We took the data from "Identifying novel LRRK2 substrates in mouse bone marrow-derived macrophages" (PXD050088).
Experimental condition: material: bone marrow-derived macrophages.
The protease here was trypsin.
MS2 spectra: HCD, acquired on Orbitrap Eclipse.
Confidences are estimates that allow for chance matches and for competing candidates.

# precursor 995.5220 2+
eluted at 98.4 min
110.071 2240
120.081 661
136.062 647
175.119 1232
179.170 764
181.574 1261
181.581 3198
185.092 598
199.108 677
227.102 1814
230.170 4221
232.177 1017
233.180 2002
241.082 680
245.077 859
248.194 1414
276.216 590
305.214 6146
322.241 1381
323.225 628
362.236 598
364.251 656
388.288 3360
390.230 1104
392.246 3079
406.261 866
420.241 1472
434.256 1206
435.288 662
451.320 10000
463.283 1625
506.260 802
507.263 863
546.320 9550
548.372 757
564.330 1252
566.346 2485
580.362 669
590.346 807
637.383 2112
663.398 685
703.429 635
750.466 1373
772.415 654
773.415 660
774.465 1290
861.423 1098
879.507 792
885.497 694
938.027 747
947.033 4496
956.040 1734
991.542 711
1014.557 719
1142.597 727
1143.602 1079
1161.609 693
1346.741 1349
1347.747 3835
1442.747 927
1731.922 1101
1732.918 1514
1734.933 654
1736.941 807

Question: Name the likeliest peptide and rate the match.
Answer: [+304.2071]-SAT[+79.9663]PEIQEIADK[+304.2071], almost certain, 99%

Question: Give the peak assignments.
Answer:
305.214,whole tag
364.251,a1
392.246,b1
435.288,a2
451.320,y1
463.283,b2
546.320,b3-H3PO4
566.346,y2
637.383,y3
750.466,y4
772.415,b5-H3PO4
773.415,b5-H3PO4 M+1
879.507,y5
885.497,b6-H3PO4
1142.597,b8-H3PO4
1346.741,y9

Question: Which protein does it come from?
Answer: Cystatin domain containing 4 (Cstdc4, B2RV77), residues 11 to 22.